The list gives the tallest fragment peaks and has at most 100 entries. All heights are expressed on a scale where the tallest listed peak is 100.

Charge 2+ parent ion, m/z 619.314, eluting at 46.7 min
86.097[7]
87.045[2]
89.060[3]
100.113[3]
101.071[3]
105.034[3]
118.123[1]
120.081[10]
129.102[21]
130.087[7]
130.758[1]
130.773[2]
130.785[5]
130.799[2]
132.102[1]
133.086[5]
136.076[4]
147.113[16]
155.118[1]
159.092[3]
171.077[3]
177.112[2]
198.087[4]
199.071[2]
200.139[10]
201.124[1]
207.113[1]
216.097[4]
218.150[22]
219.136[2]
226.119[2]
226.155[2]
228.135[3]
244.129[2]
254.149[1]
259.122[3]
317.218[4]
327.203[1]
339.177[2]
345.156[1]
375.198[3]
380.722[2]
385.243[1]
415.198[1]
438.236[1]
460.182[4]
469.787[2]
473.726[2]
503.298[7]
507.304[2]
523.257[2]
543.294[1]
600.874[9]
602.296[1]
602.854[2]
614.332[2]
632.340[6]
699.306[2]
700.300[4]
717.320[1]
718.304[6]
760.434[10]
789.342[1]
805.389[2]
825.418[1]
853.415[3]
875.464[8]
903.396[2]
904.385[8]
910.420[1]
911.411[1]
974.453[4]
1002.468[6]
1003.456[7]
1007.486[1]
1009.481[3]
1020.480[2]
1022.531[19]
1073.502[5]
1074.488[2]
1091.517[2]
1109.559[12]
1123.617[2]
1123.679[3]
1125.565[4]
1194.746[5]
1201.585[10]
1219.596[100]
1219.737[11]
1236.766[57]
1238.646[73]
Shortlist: {"QSFDKEWVAK": "near certain, 99%"}
Chemical formula: C57H84N14O17; Monoisotopic mass: 1236.6139 Da; From protein: Cytochrome c oxidase subunit 4 isoform 1, mitochondrial (COX4I1, P13073); Protein positions: 131-140; Species: Homo sapiens; Precursor neutral mass: 1236.613 Da; Order not shown by the fragments: none
Annotated peaks:
a1+: 101.07
F immonium: 120.08
y1-H2O+: 129.10
y1-NH3+: 130.09
y1+: 147.11
W immonium: 159.09
b2-H2O+: 198.09
b2-NH3+: 199.07
y2-H2O+: 200.14
y2-NH3+: 201.12
b2+: 216.10
y2+: 218.15
y3+: 317.22
b3-H2O+: 345.16
y6++: 380.72
int(EWV): 415.20
y7++: 438.24
b4-H2O+: 460.18
y4+: 503.30
int(KEWV): 543.29
y5-H2O+: 614.33
y5+: 632.34
b6-H2O+: 717.32
b6-NH3+: 718.30
y6+: 760.43
y7+: 875.46
b7-H2O+: 903.40
b7-NH3+: 904.39
b8-H2O+: 1002.47
b8-NH3+: 1003.46
b8+: 1020.48
y8+: 1022.53
b9-H2O+: 1073.50
b9-NH3+: 1074.49
b9+: 1091.52
y9+: 1109.56

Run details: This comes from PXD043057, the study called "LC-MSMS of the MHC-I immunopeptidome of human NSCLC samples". Source organism: Homo sapiens. Sample conditions: material: lung tumor tissue; clinical group: non-small cell lung carcinoma; extract: MHC class I immunoprecipitation (W6/32), eluted peptides. Protease treatment was omitted before the peptides were measured. Note that the instrument was orbitrap.